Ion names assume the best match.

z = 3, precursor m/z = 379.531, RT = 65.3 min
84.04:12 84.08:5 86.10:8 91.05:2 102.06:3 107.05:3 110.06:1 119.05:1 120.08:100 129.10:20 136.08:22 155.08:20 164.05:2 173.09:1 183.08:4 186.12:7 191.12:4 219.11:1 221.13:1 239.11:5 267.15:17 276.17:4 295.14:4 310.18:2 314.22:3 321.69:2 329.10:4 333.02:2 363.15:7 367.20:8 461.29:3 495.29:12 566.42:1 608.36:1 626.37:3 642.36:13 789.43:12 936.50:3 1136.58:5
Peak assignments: 310.18 (y2 +KY), 367.20 (y3 +G), 495.29 (y4 +K), 642.36 (y5 +F), 321.69 (y5^2), 789.43 (y6 +F), 936.50 (y7 +F), 183.08 (b2-H2O), 102.06 (a1), 173.09 (a2), 1136.58 (parent), 186.12 (KG internal), 191.12 (AF-CO internal), 219.11 (AF internal), 267.15 (FF-CO internal), 276.17 (FK internal), 295.14 (FF internal), 314.22 (KGK internal), 461.29 (FKGK internal), 84.08 (immonium K-NH3), 120.08 (immonium F), 136.08 (immonium Y)
Top candidate: EAFFFKGKY
Probability correct: 99%
Close rivals: none in contention
Mods: none
Elemental formula: C58H77N11O13
Calculated monoisotopic mass: 1135.5702 Da
Matched intensity: 72%
Protein match: Matrix metalloproteinase-17 (MMP17, Q9ULZ9)
Position in protein: 345-353
Organism: Homo sapiens
Precursor neutral mass: 1135.571 Da
Order taken from the database: E1-A2, K8-Y9

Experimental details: The origin of the sample is Homo sapiens. Sample details: extract: MHC class I immunoprecipitated peptides. The peptides were not produced by a protease digestion step. Measured on orbitrap.